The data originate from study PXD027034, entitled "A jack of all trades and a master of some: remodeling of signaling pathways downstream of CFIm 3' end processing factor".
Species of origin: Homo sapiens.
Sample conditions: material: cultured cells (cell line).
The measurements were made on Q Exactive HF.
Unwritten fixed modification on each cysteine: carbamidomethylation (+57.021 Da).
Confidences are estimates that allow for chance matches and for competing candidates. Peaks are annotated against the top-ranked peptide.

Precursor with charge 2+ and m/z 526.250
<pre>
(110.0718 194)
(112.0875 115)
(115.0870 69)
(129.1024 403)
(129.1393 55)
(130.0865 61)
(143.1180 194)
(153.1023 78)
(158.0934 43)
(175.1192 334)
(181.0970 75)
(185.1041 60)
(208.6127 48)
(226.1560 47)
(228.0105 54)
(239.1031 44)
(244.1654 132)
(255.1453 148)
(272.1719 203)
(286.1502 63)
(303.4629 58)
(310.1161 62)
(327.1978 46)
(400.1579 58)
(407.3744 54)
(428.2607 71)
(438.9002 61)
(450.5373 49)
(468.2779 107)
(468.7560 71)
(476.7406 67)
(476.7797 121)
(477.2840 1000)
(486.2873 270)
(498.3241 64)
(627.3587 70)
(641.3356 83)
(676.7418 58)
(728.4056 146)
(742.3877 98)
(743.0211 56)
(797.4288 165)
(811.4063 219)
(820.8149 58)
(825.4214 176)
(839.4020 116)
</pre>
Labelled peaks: none
What it could be: no reliable match